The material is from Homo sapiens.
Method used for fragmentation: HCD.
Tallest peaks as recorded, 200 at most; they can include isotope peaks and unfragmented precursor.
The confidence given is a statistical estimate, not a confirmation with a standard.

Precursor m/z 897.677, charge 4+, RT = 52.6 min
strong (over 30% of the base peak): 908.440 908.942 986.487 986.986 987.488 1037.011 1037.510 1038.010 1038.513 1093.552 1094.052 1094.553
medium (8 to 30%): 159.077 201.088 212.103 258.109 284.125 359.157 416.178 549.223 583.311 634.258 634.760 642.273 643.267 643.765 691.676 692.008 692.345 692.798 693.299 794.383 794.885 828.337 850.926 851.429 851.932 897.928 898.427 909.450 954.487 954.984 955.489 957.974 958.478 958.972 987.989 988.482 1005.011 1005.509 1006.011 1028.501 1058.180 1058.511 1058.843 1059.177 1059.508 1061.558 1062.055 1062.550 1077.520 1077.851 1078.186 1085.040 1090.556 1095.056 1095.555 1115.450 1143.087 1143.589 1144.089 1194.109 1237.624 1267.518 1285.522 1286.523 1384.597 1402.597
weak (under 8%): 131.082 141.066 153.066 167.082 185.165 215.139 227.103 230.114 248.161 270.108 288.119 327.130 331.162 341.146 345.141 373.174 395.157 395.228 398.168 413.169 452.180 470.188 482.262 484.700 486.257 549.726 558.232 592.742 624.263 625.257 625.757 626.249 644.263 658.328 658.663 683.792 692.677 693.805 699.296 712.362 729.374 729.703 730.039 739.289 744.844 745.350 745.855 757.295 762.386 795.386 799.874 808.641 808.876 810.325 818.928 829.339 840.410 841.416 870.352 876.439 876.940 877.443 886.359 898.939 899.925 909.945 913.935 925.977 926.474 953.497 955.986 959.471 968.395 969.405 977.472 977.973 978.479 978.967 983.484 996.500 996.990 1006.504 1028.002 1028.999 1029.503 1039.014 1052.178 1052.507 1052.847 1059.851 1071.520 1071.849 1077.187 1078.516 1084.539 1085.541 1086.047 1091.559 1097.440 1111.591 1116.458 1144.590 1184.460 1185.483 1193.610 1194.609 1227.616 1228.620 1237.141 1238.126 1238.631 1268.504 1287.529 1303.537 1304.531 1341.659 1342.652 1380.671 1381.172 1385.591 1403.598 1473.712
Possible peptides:
1. ASAEGPEGEGTESTVITGVDIVM(+15.99)NHHLQETSFTK (confident)
Intensity explained: 83% | Bond coverage: 27 of 33 | Protein: Translationally-controlled tumor protein (TPT1, P13693) | Protein positions: 52-85 | Precursor neutral mass: 3586.679 Da
Ions assigned: {"248.16": "y2", "395.23": "y3", "482.26": "y4", "583.31": "y5", "840.41": "y7", "953.50": "y8", "1090.56": "y9", "1227.62": "y10", "1341.66": "y11", "744.84": "y12^2+", "794.38": "y13^2+", "850.93": "y14^2+", "908.44": "y15^2+", "957.97": "y16^2+", "986.49": "y17^2+", "1037.01": "y18^2+", "691.68": "y18^3+", "1093.55": "y19^2+", "729.37": "y19^3+", "1143.09": "y20^2+", "762.39": "y20^3+", "1193.61": "y21^2+", "1380.67": "y25^2+", "1473.71": "y27^2+", "1058.18": "y29^3+", "1077.19": "y30^3+", "159.08": "b2", "230.11": "b3", "359.16": "b4", "416.18": "b5", "642.27": "b7", "699.30": "b8", "828.34": "b9", "1115.45": "b12", "1303.54": "b14", "1402.60": "b15", "818.93": "y14-64^2+", "876.44": "y15-64^2+", "899.93": "y15-17^2+", "925.98": "y16-64^2+", "954.49": "y17-64^2+", "977.47": "y17-18^2+", "977.97": "y17-17^2+", "1005.01": "y18-64^2+", "1028.00": "y18-18^2+", "1061.56": "y19-64^2+", "1084.54": "y19-18^2+", "1085.04": "y19-17^2+", "141.07": "b2-18", "212.10": "b3-18", "341.15": "b4-18", "398.17": "b5-18", "624.26": "b7-18", "810.33": "b9-18", "968.40": "b11-18", "1097.44": "b12-18", "1285.52": "b14-18", "1384.60": "b15-18", "131.08": "a2", "331.16": "a4", "201.09": "int. AE", "215.14": "int. IT", "227.10": "int. PE", "258.11": "int. QE", "270.11": "int. SAE-18", "284.13": "int. EGP", "288.12": "int. SAE", "345.14": "int. SAEG", "373.17": "int. TGVD", "413.17": "int. EGPE", "470.19": "int. PEGEG", "692.01": "y18^3+ M+1", "692.35": "y18^3+ M+2", "692.68": "y18^3+ M+3", "729.70": "y19^3+ M+1", "730.04": "y19^3+ M+2", "745.35": "y12^2+ M+1", "745.86": "y12^2+ M+2", "794.89": "y13^2+ M+1", "795.39": "y13^2+ M+2", "829.34": "b9 M+1", "841.42": "y7 M+1", "851.43": "y14^2+ M+1", "851.93": "y14^2+ M+2", "876.94": "y15-64^2+ M+1", "877.44": "y15-64^2+ M+2", "908.94": "y15^2+ M+1", "909.45": "y15^2+ M+2", "909.95": "y15^2+ M+3", "926.47": "y16-64^2+ M+1", "954.98": "y17-64^2+ M+1", "955.49": "y17-64^2+ M+2", "955.99": "y17-64^2+ M+3", "958.48": "y16^2+ M+1", "958.97": "y16^2+ M+2", "959.47": "y16^2+ M+3", "969.41": "b11-18 M+1", "978.48": "y17-17^2+ M+1", "986.99": "y17^2+ M+1", "987.49": "y17^2+ M+2", "987.99": "y17^2+ M+3", "1005.51": "y18-64^2+ M+1", "1006.01": "y18-64^2+ M+2", "1028.50": "y18-18^2+ M+1", "1029.00": "y18-18^2+ M+2", "1029.50": "y18-18^2+ M+3", "1037.51": "y18^2+ M+1", "1038.01": "y18^2+ M+2", "1038.51": "y18^2+ M+3", "1058.51": "y29^3+ M+1", "1058.84": "y29^3+ M+2", "1059.18": "y29^3+ M+3", "1062.06": "y19-64^2+ M+1", "1062.55": "y19-64^2+ M+2", "1077.52": "y30^3+ M+1", "1077.85": "y30^3+ M+2", "1078.19": "y30^3+ M+3", "1085.54": "y19-17^2+ M+1", "1086.05": "y19-17^2+ M+2", "1091.56": "y9 M+1", "1094.05": "y19^2+ M+1", "1094.55": "y19^2+ M+2", "1095.06": "y19^2+ M+3", "1116.46": "b12 M+1", "1143.59": "y20^2+ M+1", "1144.09": "y20^2+ M+2", "1144.59": "y20^2+ M+3", "1194.11": "y21^2+ M+1", "1194.61": "y21^2+ M+2", "1228.62": "y10 M+1", "1286.52": "b14-18 M+1", "1287.53": "b14-18 M+2", "1304.53": "b14 M+1", "1342.65": "y11 M+1", "1381.17": "y25^2+ M+1", "1385.59": "b15-18 M+1", "1403.60": "b15 M+1"}